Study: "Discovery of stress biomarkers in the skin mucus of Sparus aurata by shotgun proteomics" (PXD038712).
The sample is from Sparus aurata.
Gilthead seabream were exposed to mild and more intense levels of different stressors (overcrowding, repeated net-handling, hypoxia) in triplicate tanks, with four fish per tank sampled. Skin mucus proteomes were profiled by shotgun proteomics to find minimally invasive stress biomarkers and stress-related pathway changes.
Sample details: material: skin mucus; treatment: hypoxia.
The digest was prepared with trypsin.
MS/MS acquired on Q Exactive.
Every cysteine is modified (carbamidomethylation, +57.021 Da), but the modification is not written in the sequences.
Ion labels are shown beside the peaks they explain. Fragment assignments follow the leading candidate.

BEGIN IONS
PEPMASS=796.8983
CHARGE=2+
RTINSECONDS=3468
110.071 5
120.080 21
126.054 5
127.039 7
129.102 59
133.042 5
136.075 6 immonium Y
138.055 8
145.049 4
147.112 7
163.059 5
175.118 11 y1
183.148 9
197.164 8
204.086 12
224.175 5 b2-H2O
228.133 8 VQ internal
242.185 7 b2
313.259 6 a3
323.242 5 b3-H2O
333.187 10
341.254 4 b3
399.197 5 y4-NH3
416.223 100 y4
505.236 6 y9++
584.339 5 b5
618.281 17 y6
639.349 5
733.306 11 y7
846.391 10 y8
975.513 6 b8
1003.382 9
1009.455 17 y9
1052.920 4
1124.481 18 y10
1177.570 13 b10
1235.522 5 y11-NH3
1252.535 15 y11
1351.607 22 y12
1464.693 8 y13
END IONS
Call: KIVQDYLDSDPSGR (confidence 0.99)
Calculated monoisotopic mass: 1591.7842 Da; Share of listed intensity explained: 63%; Protein's organism: Sparus aurata; Observed mass: 1591.782 Da; Cleavage: one end was not made by the enzyme